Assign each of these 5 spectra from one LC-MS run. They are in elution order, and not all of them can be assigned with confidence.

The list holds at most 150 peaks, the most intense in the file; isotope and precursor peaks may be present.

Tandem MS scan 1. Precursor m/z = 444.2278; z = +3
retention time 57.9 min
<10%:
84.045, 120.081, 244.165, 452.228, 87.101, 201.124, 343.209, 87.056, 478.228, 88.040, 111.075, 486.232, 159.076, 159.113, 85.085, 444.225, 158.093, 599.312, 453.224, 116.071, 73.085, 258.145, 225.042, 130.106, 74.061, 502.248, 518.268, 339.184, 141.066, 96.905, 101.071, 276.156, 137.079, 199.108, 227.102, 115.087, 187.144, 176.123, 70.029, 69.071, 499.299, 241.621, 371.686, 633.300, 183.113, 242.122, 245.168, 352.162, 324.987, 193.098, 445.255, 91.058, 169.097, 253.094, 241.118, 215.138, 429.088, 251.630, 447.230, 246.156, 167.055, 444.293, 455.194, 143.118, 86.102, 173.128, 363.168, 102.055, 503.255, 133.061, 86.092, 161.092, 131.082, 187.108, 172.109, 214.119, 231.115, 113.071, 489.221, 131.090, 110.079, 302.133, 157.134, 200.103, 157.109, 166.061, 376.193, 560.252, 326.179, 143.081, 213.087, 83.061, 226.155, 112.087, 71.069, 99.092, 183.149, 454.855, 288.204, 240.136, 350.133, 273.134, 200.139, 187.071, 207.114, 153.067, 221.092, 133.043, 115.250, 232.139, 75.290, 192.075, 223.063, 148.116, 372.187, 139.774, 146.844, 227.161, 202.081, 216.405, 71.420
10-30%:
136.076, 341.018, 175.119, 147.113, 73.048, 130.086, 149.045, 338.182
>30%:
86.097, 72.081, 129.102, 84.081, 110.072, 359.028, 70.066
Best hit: RAEELVDAASNR
Assignment confidence: 0.50
Also possible: none of these (prob. 0.50)
Identified fragments: 72.081 -> immonium V, 73.085 -> immonium V 13C, 84.045 -> immonium E-H2O, 86.097 -> immonium L/I, 87.056 -> immonium N, 87.101 -> immonium L/I 13C, 88.040 -> immonium D, 102.055 -> immonium E, 112.087 -> immonium R-NH3, 157.109 -> y1-H2O, 158.093 -> y1-NH3, 175.119 -> y1, 176.123 -> y1 13C, 376.193 -> y3, 444.225 -> parent 3+, 447.230 -> y4, 486.232 -> b4, 518.268 -> y5, 599.312 -> b5, 633.300 -> y6

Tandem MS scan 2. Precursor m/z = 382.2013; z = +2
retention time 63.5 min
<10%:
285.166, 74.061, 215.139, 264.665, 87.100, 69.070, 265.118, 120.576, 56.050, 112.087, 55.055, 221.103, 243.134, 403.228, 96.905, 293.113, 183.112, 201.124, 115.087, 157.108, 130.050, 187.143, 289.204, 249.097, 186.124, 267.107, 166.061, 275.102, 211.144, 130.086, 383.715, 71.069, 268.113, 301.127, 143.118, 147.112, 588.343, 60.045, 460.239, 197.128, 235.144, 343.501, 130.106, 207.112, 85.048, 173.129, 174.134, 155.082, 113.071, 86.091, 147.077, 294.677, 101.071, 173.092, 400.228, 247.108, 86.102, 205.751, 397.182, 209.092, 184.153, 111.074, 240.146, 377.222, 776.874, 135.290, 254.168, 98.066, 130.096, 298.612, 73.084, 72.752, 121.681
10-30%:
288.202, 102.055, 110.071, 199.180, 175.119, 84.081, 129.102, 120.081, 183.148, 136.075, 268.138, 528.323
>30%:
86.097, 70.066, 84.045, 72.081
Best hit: unknown

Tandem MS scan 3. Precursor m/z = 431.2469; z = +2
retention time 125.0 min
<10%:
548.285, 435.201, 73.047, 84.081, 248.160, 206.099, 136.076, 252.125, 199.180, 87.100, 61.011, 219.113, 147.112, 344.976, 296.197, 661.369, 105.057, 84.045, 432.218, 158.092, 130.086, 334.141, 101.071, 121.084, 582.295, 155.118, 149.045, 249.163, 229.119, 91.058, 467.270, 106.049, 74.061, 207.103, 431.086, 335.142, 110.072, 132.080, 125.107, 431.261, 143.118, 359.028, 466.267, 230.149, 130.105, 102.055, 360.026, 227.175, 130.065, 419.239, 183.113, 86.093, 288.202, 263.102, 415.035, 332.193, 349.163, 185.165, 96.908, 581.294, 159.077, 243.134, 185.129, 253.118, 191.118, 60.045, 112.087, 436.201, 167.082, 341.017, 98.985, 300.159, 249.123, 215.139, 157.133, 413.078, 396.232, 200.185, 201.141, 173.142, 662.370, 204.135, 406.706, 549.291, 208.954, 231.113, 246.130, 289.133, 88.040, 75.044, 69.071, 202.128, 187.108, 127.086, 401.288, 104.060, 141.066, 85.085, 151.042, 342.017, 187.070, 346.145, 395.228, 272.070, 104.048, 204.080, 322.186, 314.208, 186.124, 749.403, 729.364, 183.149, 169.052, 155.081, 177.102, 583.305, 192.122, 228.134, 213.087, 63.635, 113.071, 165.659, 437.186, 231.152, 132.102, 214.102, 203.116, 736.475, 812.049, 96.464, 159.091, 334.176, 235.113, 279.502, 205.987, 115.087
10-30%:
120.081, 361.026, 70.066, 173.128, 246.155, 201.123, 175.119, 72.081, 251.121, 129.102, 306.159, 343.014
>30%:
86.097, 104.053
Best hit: unidentified

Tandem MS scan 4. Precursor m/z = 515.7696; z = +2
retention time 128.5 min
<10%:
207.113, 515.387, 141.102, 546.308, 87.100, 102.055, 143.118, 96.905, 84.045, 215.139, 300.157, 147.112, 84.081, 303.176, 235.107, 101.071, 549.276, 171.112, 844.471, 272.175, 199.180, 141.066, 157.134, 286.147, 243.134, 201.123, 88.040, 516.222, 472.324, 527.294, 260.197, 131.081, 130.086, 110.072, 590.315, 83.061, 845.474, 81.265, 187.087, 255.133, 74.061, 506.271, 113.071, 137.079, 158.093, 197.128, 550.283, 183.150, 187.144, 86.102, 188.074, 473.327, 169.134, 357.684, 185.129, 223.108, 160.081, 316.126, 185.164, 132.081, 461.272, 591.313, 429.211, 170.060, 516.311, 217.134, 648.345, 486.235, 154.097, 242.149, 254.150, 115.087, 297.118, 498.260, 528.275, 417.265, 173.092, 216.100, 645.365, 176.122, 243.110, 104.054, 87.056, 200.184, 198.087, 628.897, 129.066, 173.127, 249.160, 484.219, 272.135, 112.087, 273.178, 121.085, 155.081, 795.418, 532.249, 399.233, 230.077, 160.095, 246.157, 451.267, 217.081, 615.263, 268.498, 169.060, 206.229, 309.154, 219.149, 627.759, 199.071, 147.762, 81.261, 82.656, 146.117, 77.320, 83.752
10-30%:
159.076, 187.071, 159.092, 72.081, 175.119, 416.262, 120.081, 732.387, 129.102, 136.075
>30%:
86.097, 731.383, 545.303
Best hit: EGLQPFSPR
Assignment confidence: 0.25
Also possible: none of these (prob. 0.75)
Identified fragments: 84.045 -> immonium E-H2O, 86.097 -> immonium L/I, 87.100 -> immonium L/I 13C, 101.071 -> immonium Q, 102.055 -> a1, 112.087 -> immonium R-NH3, 120.081 -> immonium F, 121.085 -> immonium F 13C, 143.118 -> GL-CO internal, 158.093 -> y1-NH3, 159.076 -> a2, 160.081 -> a2 13C, 169.060 -> b2-H2O, 171.112 -> GL internal, 175.119 -> y1, 176.122 -> y1 13C, 187.071 -> b2, 188.074 -> b2 13C, 207.113 -> FS-CO internal, 235.107 -> FS internal, 242.149 -> LQ internal, 272.175 -> y2, 273.178 -> y2 13C, 300.157 -> b3, 357.684 -> y6-NH3 2+, 429.211 -> PFSP internal, 506.271 -> y4, 731.383 -> y6, 732.387 -> y6 13C, 844.471 -> y7, 845.474 -> y7 13C

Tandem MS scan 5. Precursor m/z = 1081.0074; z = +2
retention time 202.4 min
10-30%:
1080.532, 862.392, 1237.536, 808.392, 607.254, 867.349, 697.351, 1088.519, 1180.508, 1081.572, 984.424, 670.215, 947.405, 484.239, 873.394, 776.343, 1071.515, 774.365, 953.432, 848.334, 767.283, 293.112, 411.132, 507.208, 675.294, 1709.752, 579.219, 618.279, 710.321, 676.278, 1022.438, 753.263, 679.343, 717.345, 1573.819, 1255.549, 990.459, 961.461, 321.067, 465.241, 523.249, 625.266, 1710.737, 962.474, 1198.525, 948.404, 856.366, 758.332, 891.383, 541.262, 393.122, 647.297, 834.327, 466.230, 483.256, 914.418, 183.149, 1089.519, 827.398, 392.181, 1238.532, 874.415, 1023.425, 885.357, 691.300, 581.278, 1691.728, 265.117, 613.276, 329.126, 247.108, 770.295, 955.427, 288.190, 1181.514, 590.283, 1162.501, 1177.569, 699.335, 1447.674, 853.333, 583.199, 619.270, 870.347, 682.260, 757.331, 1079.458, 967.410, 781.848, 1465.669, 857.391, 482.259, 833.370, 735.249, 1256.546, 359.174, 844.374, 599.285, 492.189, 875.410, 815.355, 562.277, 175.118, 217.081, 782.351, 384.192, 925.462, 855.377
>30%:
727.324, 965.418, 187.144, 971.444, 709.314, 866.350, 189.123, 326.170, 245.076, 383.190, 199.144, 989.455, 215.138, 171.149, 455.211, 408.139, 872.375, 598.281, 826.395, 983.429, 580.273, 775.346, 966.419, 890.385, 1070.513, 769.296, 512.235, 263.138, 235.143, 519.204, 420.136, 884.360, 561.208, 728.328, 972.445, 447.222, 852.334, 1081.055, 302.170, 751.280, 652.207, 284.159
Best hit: none found

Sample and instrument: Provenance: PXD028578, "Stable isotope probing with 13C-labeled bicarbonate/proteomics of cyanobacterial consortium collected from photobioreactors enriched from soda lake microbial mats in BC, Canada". Sample details: organism: cyanobacterial consortium (Candidatus Phormidium alkaliphilum with heterotrophic bacteria); material: cell pellet; treatment: 13C-bicarbonate (2% 13C); setting: stirred photobioreactor, 16:8 h light:dark. Enzyme used for proteolysis: trypsin. Acquisition details: instrument Q Exactive, fragmentation HCD.